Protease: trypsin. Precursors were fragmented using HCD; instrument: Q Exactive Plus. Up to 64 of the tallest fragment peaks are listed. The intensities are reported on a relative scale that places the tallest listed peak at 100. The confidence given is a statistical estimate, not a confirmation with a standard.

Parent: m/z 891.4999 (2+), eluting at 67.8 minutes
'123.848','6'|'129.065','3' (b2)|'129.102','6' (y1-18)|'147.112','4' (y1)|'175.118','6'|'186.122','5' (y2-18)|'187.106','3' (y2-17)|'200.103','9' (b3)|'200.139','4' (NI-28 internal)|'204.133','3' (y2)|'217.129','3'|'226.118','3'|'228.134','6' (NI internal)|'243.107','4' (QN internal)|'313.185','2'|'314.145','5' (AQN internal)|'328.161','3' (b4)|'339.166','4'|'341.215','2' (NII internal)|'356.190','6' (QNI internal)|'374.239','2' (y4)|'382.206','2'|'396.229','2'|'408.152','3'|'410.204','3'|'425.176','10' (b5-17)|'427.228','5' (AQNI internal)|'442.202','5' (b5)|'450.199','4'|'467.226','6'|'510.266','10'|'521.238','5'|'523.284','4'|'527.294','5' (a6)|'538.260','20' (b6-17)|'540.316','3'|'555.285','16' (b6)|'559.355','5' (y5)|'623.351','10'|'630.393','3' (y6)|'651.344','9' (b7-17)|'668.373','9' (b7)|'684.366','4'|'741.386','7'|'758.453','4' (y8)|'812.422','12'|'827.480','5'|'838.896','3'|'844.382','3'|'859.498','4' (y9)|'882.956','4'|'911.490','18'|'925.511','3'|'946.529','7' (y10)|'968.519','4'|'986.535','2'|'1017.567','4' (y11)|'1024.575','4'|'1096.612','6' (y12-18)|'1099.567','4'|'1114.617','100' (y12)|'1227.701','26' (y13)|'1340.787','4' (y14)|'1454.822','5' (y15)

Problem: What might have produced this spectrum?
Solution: GAAQNIIPASTGAAK[Carbamidomethyl]AVGK (probable)

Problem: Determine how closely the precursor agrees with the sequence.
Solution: Theoretical m/z = 891.4970, thus error = +3.2 ppm.

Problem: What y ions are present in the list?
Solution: y1, y2, y4, y5, y6, y8, y9, y10, y11, y12, y13, y14 and y15.

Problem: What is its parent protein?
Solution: Glyceraldehyde-3-phosphate dehydrogenase (Gapdh, P16858), residues 199 to 217; the same sequence is also encoded elsewhere (other genes: 5).

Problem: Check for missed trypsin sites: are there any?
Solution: There are none.